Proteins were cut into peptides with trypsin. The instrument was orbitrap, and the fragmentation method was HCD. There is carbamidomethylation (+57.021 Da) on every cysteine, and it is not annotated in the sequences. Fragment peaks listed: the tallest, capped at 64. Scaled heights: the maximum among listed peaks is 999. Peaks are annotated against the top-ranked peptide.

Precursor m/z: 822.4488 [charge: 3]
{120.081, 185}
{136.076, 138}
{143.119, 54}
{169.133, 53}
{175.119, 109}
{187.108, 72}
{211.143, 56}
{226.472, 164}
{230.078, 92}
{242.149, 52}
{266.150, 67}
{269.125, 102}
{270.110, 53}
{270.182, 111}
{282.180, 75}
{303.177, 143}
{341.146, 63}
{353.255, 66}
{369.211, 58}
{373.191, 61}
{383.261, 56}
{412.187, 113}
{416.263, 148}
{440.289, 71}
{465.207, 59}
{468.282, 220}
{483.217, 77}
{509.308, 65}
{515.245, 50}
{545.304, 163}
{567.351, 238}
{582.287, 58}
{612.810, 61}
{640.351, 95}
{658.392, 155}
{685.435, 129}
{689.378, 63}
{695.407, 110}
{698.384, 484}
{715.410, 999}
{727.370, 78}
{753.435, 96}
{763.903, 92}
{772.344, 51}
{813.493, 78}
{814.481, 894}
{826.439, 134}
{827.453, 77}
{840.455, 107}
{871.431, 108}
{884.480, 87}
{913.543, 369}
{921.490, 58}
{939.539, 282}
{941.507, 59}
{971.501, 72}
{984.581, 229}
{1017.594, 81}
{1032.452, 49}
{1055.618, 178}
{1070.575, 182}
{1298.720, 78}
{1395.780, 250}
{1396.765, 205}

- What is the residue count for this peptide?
  Its length is 25 residues.

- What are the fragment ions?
  175.119 is y1, 187.108 is b2, 211.143 is int PL, 242.149 is int AAV, 266.150 is b3-H2O, 270.110 is int PN[Deamidated]G, 270.182 is int AVV, 282.180 is int PLA, 303.177 is y3, 341.146 is int PN[Deamidated]GA, 369.211 is int SPLA, 373.191 is int QMI, 416.263 is y4, 440.289 is a5, 468.282 is b5, 483.217 is int PN[Deamidated]GAAA, 509.308 is int PLAVQ, 545.304 is y5, 567.351 is b6, 640.351 is int PLAVQM, 658.392 is y6, 689.378 is y15-H2O^2, 695.407 is b7, 698.384 is y15^2, 715.410 is y7, 763.903 is y16^2, 814.481 is y8, 826.439 is b8, 913.543 is y9, 939.539 is b9, 984.581 is y10, 1055.618 is y11, 1070.575 is b10, 1298.720 is y14

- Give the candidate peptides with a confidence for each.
  1. VSPLAVQMIMPN[Deamidated]GAAAVVGLELGAR (confidence 0.95)